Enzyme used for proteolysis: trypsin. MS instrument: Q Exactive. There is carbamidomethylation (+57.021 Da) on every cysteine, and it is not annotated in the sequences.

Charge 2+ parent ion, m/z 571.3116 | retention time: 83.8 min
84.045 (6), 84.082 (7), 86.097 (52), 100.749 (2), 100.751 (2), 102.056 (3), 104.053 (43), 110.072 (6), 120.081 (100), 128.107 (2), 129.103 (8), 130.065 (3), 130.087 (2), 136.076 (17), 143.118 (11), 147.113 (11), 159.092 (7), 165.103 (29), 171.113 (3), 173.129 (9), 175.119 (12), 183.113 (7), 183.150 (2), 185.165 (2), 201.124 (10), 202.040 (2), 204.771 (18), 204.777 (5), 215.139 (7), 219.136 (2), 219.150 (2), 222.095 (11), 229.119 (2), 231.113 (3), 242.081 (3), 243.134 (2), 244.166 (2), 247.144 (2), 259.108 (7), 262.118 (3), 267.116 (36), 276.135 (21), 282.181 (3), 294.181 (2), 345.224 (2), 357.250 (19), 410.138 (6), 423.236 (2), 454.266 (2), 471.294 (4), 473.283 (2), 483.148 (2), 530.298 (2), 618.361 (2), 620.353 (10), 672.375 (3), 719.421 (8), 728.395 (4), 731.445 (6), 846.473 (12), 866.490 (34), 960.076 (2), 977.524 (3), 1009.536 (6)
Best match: FQFVFQGIR
Conf.: near certain
Mods: none
Theoretical neutral mass: 1140.6080 Da
Backbone bonds with an ion: 6 of 8
Termini: one end was not made by the enzyme
Residues the ladder does not order: F1-Q2, G7-I8
Peak annotations:
- 84.045: immonium Q-NH3
- 86.097: immonium L/I
- 120.081: immonium F
- 143.118: internal GI-CO
- 171.113: internal GI
- 175.119: y1+
- 219.150: internal FV-CO
- 247.144: internal FV
- 259.108: b2-NH3+
- 276.135: b2+
- 345.224: y3+
- 473.283: y4+
- 620.353: y5+
- 719.421: y6+
- 866.490: y7+
- 977.524: y8-NH3+